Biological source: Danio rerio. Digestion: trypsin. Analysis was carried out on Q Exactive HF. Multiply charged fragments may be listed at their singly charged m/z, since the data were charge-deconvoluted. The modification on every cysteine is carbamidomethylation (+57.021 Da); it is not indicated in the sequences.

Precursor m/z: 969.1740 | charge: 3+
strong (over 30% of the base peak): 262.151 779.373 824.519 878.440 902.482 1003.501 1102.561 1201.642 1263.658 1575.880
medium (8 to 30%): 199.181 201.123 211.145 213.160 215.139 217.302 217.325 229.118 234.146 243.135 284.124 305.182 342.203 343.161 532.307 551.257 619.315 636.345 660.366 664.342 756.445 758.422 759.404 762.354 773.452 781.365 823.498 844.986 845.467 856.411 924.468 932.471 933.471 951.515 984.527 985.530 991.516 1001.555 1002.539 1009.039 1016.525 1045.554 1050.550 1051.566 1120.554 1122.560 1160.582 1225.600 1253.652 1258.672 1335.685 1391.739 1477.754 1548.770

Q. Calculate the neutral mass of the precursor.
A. That works out to 2904.500 Da: (m/z − 1.00728) × 3.

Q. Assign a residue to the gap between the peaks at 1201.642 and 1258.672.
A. Here the gap is 57.030, a match for glycine (G) with its residue mass of 57.021.

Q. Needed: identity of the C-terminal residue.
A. Lysine, symbol K.

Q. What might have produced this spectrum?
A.
  LQHAGYSVFVVGVADVDFVELQNIASK | 99%

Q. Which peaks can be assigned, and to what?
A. y2 = 234.146; y3 = 305.182; y5 = 532.307; y6 = 660.366; y7 = 773.452; y8 = 902.482; y9 = 1001.555; y11 = 1263.658; y13 = 1477.754; y14 = 1548.770; b9 = 1003.501; b10 = 1102.561; b11 = 1201.642; b12 = 1258.672; y4-NH3++ = 201.123; y9-NH3 = 984.527; y19-H2O++ = 1016.525; int(VEL) = 342.203; int(GVAD) = 343.161

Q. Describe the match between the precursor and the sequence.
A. Calc. m/z 969.1747, error -0.7 ppm.

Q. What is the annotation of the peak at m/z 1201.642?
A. The peak at m/z 1201.642 belongs to b11, i.e. the first 11 residues (LQHAGYSVFVV), charge 1+.

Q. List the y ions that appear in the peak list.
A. y2, y3, y5, y6, y7, y8, y9, y11, y13 and y14.